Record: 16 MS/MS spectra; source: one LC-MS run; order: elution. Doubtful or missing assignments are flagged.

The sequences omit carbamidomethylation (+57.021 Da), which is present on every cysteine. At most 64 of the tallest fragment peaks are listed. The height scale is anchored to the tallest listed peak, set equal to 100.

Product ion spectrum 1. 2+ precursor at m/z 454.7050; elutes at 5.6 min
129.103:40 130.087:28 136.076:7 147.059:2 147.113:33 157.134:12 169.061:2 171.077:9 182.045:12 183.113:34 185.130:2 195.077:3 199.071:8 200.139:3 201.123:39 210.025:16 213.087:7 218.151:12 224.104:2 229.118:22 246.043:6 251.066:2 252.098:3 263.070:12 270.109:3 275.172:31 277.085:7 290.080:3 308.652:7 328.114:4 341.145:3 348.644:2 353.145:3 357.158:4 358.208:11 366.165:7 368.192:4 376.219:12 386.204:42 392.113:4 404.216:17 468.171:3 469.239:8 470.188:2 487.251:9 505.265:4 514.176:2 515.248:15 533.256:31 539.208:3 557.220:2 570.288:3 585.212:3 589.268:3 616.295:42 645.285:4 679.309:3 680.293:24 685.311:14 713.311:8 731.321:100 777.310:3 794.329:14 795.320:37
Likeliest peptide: LDM[+15.9949]ET[+27.9949]GAK
Estimated probability: 80%
Fragment assignments: y7-CH4SO = 731.321, y6-CH4SO = 616.295, y4-H2O = 386.204, y1-H2O = 129.103, a2 = 201.123, y7 = 795.320, y1 = 147.113, y3 = 275.172, y5 = 533.256, y1-NH3 = 130.087, y6 = 680.293, b2 = 229.118, y4 = 404.216, y5-H2O = 515.248, DM[+15.9949] internal = 263.070, y2 = 218.151, M[+15.9949]E internal = 277.085, DM[+15.9949]E internal = 392.113, y2-H2O = 200.139, y7-H2O = 777.310

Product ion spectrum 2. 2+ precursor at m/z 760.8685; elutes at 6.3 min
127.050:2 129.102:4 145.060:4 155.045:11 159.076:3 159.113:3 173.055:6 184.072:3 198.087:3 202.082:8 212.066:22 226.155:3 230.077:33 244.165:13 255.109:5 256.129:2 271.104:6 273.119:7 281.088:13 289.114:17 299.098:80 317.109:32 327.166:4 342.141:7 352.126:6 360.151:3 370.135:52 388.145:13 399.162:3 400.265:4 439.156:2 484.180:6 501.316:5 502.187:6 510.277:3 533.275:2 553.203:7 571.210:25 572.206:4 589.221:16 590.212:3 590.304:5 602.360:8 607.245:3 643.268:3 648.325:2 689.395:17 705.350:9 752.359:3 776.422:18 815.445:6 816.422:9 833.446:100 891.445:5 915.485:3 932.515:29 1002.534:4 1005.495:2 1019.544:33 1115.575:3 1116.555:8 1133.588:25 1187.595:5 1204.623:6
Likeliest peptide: [+27.9949]-GSGSANSVGSSTTRPK
Estimated probability: 90%
Share of listed intensity explained: 86%
Backbone bonds with an ion: 13 of 15
Fragment assignments: y8 = 833.446, b4-H2O = 299.098, b5-H2O = 370.135, b3 = 230.077, y10 = 1019.544, b4 = 317.109, y9 = 932.515, y11 = 1133.588, b7-H2O = 571.210, b3-H2O = 212.066, y7 = 776.422, y6 = 689.395, a4 = 289.114, b7 = 589.221, b5 = 388.145, y2 = 244.165, b2-H2O = 155.045, y8-NH3 = 816.422, y11-NH3 = 1116.555, a3 = 202.082, y5 = 602.360, SAN internal = 273.119, b6-H2O = 484.180, b2 = 173.055, b6 = 502.187, y12 = 1204.623, y4 = 501.316, y12-NH3 = 1187.595, SAN-H2O internal = 255.109, y3 = 400.265, y1-H2O = 129.102, a2 = 145.060, y2-H2O = 226.155, prec-NH3++ = 752.359, y11-H2O = 1115.575, a5 = 360.151, SA internal = 159.076, y9-NH3 = 915.485, y10++ = 510.277

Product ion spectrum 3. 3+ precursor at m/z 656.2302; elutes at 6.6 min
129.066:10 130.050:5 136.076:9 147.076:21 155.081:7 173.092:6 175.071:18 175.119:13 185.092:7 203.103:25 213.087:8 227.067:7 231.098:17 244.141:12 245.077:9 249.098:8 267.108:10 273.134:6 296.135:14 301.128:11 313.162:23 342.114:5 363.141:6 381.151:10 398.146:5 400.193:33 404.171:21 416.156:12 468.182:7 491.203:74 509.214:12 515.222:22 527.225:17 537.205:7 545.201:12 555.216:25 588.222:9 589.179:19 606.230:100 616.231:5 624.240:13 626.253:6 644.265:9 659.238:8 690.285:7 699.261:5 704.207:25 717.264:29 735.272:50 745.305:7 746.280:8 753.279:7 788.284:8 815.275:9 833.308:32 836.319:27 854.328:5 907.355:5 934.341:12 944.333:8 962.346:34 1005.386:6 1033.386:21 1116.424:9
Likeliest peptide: SSNEHYDEATEDSCS[+79.9663]R
Estimated probability: 98%
Share of listed intensity explained: 72%
Backbone bonds with an ion: 9 of 15
Fragment assignments: y5-H3PO4 = 606.230, y4-H3PO4 = 491.203, y6-H3PO4 = 735.272, b8 = 962.346, b7 = 833.308, y7-H3PO4 = 836.319, y5 = 704.207, b5 = 555.216, TE-CO internal = 203.103, a2 = 147.076, b9 = 1033.386, y3-H3PO4 = 404.171, y4 = 589.179, b2 = 175.071, TE internal = 231.098, a5 = 527.225, y1 = 175.119, EHYD internal = 545.201, y2-H3PO4 = 244.141, HYD internal = 416.156, HY internal = 301.128, EH internal = 267.108, NEH internal = 381.151, DE internal = 245.077, imm. Y = 136.076, b10-H2O = 1116.424, EH-H2O internal = 249.098, TE-H2O internal = 213.087, b8-H2O = 944.333, AT-H2O internal = 155.081, SNEH internal = 468.182, b5-H2O = 537.205, DE-H2O internal = 227.067, NEH-H2O internal = 363.141, a9 = 1005.386, HY-CO internal = 273.134, AT internal = 173.092, y2 = 342.114, y8-H3PO4 = 907.355

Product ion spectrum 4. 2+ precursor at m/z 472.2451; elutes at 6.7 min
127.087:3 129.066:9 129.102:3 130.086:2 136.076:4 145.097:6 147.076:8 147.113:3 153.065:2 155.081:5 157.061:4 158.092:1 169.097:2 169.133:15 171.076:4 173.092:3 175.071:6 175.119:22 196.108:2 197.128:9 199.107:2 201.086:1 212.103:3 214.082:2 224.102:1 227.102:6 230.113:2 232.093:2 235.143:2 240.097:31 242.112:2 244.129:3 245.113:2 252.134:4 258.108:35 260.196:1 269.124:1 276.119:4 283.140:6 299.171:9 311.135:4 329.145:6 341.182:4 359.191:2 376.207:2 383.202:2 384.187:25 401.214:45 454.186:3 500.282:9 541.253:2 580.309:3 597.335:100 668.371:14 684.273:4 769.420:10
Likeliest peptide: SSTAPVPER
Estimated probability: 99%
Share of listed intensity explained: 76%
Backbone bonds with an ion: 6 of 8
Termini: one end was not made by the enzyme
Fragment assignments: y5 = 597.335, y3 = 401.214, b3-H2O = 258.108, y3-NH3 = 384.187, y1 = 175.119, PV-CO internal = 169.133, y6 = 668.371, y7 = 769.420, y4 = 500.282, PV internal = 197.128, y5++ = 299.171, a2 = 147.076, b2 = 175.071, TA-CO internal = 145.097, PE internal = 227.102, b4-H2O = 329.145, TA-H2O internal = 155.081, b2-H2O = 157.061, b3 = 276.119, y5-NH3 = 580.309, TA internal = 173.092, PE-CO internal = 199.107, y7-H2O++ = 376.207, AP internal = 169.097, y3-H2O = 383.202, y1-NH3 = 158.092

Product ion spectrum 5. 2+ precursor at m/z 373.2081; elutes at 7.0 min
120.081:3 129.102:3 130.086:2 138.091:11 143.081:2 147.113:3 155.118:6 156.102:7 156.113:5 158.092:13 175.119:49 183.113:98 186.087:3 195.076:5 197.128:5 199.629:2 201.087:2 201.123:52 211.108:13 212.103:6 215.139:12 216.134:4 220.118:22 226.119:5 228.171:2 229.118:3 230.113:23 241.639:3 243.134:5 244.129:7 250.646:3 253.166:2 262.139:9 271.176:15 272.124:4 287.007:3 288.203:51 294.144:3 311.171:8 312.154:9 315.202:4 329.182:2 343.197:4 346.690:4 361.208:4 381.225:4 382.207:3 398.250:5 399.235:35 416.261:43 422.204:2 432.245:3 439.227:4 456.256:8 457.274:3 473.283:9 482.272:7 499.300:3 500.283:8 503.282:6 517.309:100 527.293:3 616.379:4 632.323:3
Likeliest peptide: LEAAVS[+27.9949]K
Estimated probability: 40%
Fragment assignments: a2 = 215.139, y2 = 262.139, y2-H2O = 244.129, y5 = 503.282, b2 = 243.134, y3 = 361.208, y3-H2O = 343.197, y1-H2O = 129.102, y1 = 147.113, y6 = 632.323, y4 = 432.245, y1-NH3 = 130.086

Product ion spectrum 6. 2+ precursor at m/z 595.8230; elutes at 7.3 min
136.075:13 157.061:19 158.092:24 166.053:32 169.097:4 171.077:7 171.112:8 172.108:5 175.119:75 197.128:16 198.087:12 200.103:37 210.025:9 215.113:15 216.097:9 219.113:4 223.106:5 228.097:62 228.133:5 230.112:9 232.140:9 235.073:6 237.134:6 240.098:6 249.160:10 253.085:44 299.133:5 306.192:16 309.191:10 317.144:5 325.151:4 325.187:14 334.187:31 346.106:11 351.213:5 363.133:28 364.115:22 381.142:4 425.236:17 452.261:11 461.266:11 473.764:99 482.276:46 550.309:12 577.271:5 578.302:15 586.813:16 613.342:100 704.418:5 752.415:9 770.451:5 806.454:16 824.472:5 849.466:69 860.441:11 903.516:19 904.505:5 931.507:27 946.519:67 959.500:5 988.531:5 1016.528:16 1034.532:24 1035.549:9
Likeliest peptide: [+27.9949]-GAAPPRPAGGVGR
Estimated probability: 80%
Fragment assignments: y7 = 613.342, y10-NH3++ = 473.764, y1 = 175.119, y9-NH3 = 849.466, y10-NH3 = 946.519, b3 = 228.097, y10++ = 482.276, a3 = 200.103, a11 = 931.507, y1-NH3 = 158.092, b2 = 157.061, y9-NH3++ = 425.236, prec-H2O++ = 586.813, b12 = 1016.528, b6 = 578.302, y2-NH3 = 215.113, a6 = 550.309, b10 = 860.441, y2 = 232.140, y8-NH3 = 752.415, PPR internal = 351.213, b11 = 959.500, a12 = 988.531, b4 = 325.151, AP internal = 169.097

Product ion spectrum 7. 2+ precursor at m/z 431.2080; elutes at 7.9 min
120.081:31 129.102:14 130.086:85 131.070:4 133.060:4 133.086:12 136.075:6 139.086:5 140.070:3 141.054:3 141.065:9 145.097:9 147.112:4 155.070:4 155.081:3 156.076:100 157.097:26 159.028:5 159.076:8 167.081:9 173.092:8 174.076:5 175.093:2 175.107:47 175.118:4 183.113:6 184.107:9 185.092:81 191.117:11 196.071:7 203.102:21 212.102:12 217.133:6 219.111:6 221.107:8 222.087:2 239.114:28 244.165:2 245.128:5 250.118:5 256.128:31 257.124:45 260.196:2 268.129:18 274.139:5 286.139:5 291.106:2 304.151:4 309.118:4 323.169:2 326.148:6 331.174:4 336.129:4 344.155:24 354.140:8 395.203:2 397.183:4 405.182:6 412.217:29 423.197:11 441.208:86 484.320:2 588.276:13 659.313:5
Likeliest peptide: TTAFPSTH
Estimated probability: 99%
Share of listed intensity explained: 67%
Backbone bonds with an ion: 6 of 7
Termini: one end was not made by the enzyme
Fragment assignments: y1 = 156.076, y4 = 441.208, b2-H2O = 185.092, a2 = 175.107, y2 = 257.124, b3-H2O = 256.128, imm. F = 120.081, y2-H2O = 239.114, y3 = 344.155, b2 = 203.102, PST-H2O internal = 268.129, y5 = 588.276, y4-H2O++ = 212.102, AF-CO internal = 191.117, y4-H2O = 423.197, TA-CO internal = 145.097, TA internal = 173.092, y4++ = 221.107, AF internal = 219.111, y3-H2O = 326.148, FP-CO internal = 217.133, FP internal = 245.128, PST internal = 286.139, y6 = 659.313, b3 = 274.139, TA-H2O internal = 155.081

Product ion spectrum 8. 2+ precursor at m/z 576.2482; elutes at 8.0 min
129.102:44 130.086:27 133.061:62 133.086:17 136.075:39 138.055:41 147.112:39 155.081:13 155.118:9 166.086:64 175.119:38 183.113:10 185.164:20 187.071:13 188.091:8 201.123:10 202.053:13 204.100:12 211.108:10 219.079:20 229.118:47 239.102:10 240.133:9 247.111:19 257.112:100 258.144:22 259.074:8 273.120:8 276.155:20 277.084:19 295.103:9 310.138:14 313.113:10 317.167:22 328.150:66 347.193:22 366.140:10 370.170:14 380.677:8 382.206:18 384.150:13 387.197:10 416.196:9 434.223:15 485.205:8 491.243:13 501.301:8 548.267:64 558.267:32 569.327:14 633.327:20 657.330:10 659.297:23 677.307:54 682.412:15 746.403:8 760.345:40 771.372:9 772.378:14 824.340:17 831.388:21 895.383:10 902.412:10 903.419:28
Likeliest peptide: [+27.9949]-DIAM[+15.9949]EGGSAEK
Estimated probability: 85%
Share of listed intensity explained: 46%
Backbone bonds with an ion: 9 of 10
Fragment assignments: b2 = 257.112, b3 = 328.150, y6 = 548.267, y7 = 677.307, a2 = 229.118, y1-H2O = 129.102, y8-CH4SO = 760.345, y1 = 147.112, y1-NH3 = 130.086, y7-H2O = 659.297, y2-H2O = 258.144, y3 = 347.193, y2 = 276.155, y8 = 824.340, y4 = 434.223, b3-H2O = 310.138, y5 = 491.243, b2-H2O = 239.102, y9 = 895.383, GGSA internal = 273.120

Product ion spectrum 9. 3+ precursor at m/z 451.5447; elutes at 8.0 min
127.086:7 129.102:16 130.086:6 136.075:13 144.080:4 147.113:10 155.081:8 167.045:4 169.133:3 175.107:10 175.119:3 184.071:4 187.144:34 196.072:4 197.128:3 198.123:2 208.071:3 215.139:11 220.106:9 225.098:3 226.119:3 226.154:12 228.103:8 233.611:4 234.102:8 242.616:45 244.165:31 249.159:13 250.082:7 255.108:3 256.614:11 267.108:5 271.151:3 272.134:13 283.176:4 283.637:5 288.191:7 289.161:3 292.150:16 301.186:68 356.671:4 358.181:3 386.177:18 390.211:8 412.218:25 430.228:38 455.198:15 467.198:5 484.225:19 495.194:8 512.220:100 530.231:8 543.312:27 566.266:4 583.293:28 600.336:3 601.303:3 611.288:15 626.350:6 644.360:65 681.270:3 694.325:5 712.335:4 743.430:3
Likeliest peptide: RDNS[+79.9663]GVTLEGPK
Estimated probability: 99%
Share of listed intensity explained: 70%
Backbone bonds with an ion: 9 of 11
Fragment assignments: b5-H3PO4 = 512.220, y3 = 301.186, y6 = 644.360, y4 = 430.228, TL-CO internal = 187.144, y2 = 244.165, y5 = 543.312, y4-H2O = 412.218, y9++ = 484.225, b3 = 386.177, y1-H2O = 129.102, b4-H3PO4 = 455.198, b6-H3PO4 = 611.288, b2 = 272.134, y2-H2O = 226.154, b5-H3PO4++ = 256.614, TL internal = 215.139, y1 = 147.113, GP internal = 155.081, b4-H3PO4++ = 228.103, GP-CO internal = 127.086, y6-H2O = 626.350, y1-NH3 = 130.086, b7-H3PO4++ = 356.671, b7-H3PO4 = 712.335, y3-H2O = 283.176, TL-H2O internal = 197.128, b2-NH3 = 255.108, y7 = 743.430, a3 = 358.181

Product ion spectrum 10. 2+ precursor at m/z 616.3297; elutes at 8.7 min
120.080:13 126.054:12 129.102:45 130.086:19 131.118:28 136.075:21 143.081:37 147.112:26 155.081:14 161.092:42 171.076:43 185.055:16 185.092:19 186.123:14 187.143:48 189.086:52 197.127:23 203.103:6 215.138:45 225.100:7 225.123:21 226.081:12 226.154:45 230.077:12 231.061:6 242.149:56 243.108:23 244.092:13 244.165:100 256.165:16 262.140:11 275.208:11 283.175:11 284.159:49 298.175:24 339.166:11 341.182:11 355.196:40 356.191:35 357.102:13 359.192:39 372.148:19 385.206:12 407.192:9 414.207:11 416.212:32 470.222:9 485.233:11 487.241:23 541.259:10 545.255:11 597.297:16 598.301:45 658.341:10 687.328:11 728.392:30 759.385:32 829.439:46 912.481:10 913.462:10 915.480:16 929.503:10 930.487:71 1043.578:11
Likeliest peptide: STITTLQN[+0.9840]QPK
Estimated probability: 60%
Also possible: STITTLQNQ[+0.9840]PK (confidence 35%)
Fragment assignments, taking the likeliest candidate: y2 = 244.165, y8 = 930.487, b2 = 189.086, b3-H2O = 284.159, y7 = 829.439, y1-H2O = 129.102, y2-H2O = 226.154, b2-H2O = 171.076, a2 = 161.092, y3-NH3 = 355.196, y6 = 728.392, y1 = 147.112, y1-NH3 = 130.086, QN[+0.9840]Q internal = 372.148, b4-H2O = 385.206, y9 = 1043.578, LQN[+0.9840]Q internal = 485.233, y8-H2O = 912.481, y8-NH3 = 913.462, y4-NH3 = 470.222

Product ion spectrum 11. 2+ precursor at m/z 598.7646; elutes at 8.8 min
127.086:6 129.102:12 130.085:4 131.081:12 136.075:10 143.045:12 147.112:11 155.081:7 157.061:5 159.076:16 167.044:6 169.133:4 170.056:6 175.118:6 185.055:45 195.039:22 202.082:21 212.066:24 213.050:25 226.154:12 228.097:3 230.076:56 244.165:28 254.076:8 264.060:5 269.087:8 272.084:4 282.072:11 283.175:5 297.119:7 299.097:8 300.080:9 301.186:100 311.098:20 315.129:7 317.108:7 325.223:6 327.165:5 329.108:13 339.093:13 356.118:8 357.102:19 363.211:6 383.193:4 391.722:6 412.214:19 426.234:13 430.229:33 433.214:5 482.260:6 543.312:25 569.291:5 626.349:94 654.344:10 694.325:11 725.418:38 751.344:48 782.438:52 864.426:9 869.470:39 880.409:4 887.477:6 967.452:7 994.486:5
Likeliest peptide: DNSGVT[+79.9663]LEGPK
Estimated probability: 99%
Share of listed intensity explained: 65%
Backbone bonds with an ion: 7 of 10
Fragment assignments: y3 = 301.186, y6-H3PO4 = 626.349, b2 = 230.076, y8-H3PO4 = 782.438, y9-H3PO4 = 869.470, y7-H3PO4 = 725.418, y4 = 430.229, y2 = 244.165, y5 = 543.312, b2-NH3 = 213.050, b2-H2O = 212.066, a2 = 202.082, y4-H2O = 412.214, b4-NH3 = 357.102, y2-H2O = 226.154, y1-H2O = 129.102, y1 = 147.112, b3-NH3 = 300.080, b3-H2O = 299.097, b4-H2O = 356.118, y9 = 967.452, GP internal = 155.081, b3 = 317.108, y8-H3PO4++ = 391.722, GP-CO internal = 127.086, y7-H3PO4++ = 363.211, y3-H2O = 283.175, y8 = 880.409, y1-NH3 = 130.085

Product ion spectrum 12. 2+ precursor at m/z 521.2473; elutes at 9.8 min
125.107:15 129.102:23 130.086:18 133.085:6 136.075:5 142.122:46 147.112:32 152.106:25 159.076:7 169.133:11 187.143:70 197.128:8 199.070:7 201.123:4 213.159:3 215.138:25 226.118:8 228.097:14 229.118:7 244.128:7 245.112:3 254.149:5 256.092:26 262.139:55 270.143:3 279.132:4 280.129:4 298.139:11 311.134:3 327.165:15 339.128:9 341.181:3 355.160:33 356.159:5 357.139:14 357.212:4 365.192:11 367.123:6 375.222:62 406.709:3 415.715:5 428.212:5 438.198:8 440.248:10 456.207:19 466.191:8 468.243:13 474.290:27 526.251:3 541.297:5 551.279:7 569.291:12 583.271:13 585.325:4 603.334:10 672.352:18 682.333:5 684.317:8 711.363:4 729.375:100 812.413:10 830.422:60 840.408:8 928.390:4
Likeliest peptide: LTGS[+79.9663]EVLDK
Estimated probability: 98%
Share of listed intensity explained: 59%
Backbone bonds with an ion: 6 of 8
Fragment assignments: y7-H3PO4 = 729.375, a2 = 187.143, y3 = 375.222, y8-H3PO4 = 830.422, y2 = 262.139, y1 = 147.112, y4 = 474.290, b2 = 215.138, y1-H2O = 129.102, y1-NH3 = 130.086, y6-H3PO4 = 672.352, b6-H3PO4 = 569.291, y7-H3PO4++ = 365.192, y5 = 603.334, b2-H2O = 197.128, y2-H2O = 244.128, EV internal = 229.118, TG internal = 159.076, y8-H3PO4++ = 415.715, b3-H2O = 254.149, y5-H2O = 585.325, y3-H2O = 357.212, EV-CO internal = 201.123, b4-H3PO4 = 341.181, VL internal = 213.159, y2-NH3 = 245.112

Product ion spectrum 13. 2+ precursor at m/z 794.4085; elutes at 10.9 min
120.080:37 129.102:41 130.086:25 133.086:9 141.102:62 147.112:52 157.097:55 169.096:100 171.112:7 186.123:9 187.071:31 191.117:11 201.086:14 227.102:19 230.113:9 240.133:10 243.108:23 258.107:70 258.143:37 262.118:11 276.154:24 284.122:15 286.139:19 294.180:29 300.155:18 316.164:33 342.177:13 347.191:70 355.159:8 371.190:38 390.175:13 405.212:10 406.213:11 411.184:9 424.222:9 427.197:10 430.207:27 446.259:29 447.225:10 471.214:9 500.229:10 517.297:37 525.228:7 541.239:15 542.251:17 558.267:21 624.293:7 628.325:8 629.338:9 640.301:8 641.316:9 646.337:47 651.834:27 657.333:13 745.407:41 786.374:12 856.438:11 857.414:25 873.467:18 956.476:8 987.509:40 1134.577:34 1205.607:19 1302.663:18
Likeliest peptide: VGEPAFNQVEAVAEK
Estimated probability: 90%
Share of listed intensity explained: 78%
Backbone bonds with an ion: 13 of 14
Termini: one end was not made by the enzyme
Fragment assignments: PA internal = 169.096, y3 = 347.191, PA-CO internal = 141.102, b2 = 157.097, y1 = 147.112, y6 = 646.337, a2 = 129.102, y7 = 745.407, y9 = 987.509, EAVA internal = 371.190, imm. F = 120.080, a3 = 258.143, y5 = 517.297, y10 = 1134.577, PAF internal = 316.164, GE internal = 187.071, y4 = 446.259, y12++ = 651.834, PAFN internal = 430.207, y1-NH3 = 130.086, y2 = 276.154, NQ internal = 243.108, PAFNQ internal = 558.267, y11 = 1205.607, EP internal = 227.102, b3 = 286.139, y8 = 873.467, y12 = 1302.663, VEA internal = 300.155, GEP internal = 284.122, EA internal = 201.086, FNQ internal = 390.175, PAFNQV internal = 657.333, NQV internal = 342.177, y8-NH3 = 856.438, FN internal = 262.118, NQVE internal = 471.214, y6-H2O = 628.325, GEPA internal = 355.159, AV internal = 171.112

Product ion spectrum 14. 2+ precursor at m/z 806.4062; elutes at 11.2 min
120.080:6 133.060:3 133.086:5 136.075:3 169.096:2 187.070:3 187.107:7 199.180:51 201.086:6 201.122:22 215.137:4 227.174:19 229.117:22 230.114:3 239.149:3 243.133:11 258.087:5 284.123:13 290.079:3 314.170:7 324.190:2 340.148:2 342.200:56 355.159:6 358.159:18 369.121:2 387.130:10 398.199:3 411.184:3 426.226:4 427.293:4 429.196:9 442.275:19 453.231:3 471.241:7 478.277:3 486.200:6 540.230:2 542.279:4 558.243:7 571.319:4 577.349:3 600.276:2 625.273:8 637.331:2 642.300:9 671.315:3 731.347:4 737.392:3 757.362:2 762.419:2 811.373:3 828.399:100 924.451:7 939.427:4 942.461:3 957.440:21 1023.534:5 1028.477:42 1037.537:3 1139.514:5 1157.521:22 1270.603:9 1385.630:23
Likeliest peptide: LIDLEAEPCEVRPA
Estimated probability: 99%
Share of listed intensity explained: 82%
Backbone bonds with an ion: 10 of 13
Termini: one end was not made by the enzyme
Fragment assignments: y7 = 828.399, b3 = 342.200, a2 = 199.180, y9 = 1028.477, y12 = 1385.630, ID-CO internal = 201.122, ID internal = 229.117, y10 = 1157.521, y8 = 957.440, b2 = 227.174, y4 = 442.275, DLE internal = 358.159, LE internal = 243.133, EPC internal = 387.130, DLEA internal = 429.196, PCEVR internal = 642.300, y11 = 1270.603, y2 = 187.107, LEA internal = 314.170, IDLE internal = 471.241, EA internal = 201.086, PCEV internal = 486.200, y10-H2O = 1139.514, PC internal = 258.087, y8-H2O = 939.427, LE-CO internal = 215.137, y5 = 571.319, y6 = 731.347, y7-NH3 = 811.373, CE internal = 290.079, EPC-H2O internal = 369.121, DLE-H2O internal = 340.148, y2-H2O = 169.096, b3-H2O = 324.190

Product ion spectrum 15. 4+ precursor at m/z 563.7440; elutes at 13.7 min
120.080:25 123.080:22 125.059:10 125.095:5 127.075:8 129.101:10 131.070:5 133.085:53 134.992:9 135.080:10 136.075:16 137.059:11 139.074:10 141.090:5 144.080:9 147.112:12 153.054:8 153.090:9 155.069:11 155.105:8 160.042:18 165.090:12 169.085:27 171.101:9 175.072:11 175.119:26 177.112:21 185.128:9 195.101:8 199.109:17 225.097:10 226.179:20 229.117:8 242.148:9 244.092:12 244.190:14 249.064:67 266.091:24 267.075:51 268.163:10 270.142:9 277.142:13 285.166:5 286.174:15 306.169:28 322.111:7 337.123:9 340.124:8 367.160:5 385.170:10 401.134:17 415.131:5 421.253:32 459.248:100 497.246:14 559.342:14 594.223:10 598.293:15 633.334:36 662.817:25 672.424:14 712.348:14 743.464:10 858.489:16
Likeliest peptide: DSHS[+79.9663]GQHVEYDQRPDVFR
Estimated probability: 85%
Also possible: DS[+79.9663]HSGQHVEYDQRPDVFR (confidence 10%)
Share of listed intensity explained: 32%
Backbone bonds with an ion: 8 of 17
Fragment assignments, taking the likeliest candidate: y7++ = 459.248, y5 = 633.334, y3 = 421.253, y1 = 175.119, imm. F = 120.080, y10++ = 662.817, imm. Y = 136.075, y9++ = 598.293, DQRP internal = 497.246, y11++ = 712.348, a2 = 175.072, b6-H3PO4 = 594.223, b3 = 340.124, b3-H2O = 322.111, b7++ = 415.131

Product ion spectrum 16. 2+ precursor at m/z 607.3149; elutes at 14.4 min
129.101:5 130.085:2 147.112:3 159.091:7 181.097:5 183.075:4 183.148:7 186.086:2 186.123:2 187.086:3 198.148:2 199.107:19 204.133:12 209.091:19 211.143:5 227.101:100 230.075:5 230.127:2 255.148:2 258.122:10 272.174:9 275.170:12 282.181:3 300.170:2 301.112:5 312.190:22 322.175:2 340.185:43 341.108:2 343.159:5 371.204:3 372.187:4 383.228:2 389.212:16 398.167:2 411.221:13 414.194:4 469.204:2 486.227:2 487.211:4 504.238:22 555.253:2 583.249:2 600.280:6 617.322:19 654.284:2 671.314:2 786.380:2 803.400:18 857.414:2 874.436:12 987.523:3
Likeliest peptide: [+27.9949]-TPLAWIDNAGK
Estimated probability: 90%
Share of listed intensity explained: 92%
Backbone bonds with an ion: 9 of 10
Fragment assignments: b2 = 227.101, b3 = 340.185, y5 = 504.238, a3 = 312.190, b2-H2O = 209.091, a2 = 199.107, y6 = 617.322, y7 = 803.400, y4 = 389.212, b4 = 411.221, y3 = 275.170, y2 = 204.133, y8 = 874.436, AW internal = 258.122, WI-CO internal = 272.174, PL-CO internal = 183.148, imm. W = 159.091, y1-H2O = 129.101, DN internal = 230.075, IDN internal = 343.159, DNA internal = 301.112, PL internal = 211.143, y5-NH3 = 487.211, IDNA internal = 414.194, y4-NH3 = 372.187, PLA internal = 282.181, y4-H2O = 371.204, y9 = 987.523, y1 = 147.112, y2-H2O = 186.123, WI internal = 300.170, y7-NH3 = 786.380, AW-CO internal = 230.127, b3-H2O = 322.175, y5-H2O = 486.227, a4 = 383.228, NA internal = 186.086, y1-NH3 = 130.085, y8-NH3 = 857.414

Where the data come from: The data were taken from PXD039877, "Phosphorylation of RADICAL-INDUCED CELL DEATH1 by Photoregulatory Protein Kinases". Sample organism: Arabidopsis thaliana. Conditions of this sample: material: recombinant GST-RCD1 protein; treatment: in vitro kinase assay with GST-PPK2; extract: TiO2 phosphopeptide enrichment. Proteins were digested with trypsin. Measured on Q Exactive HF (HCD).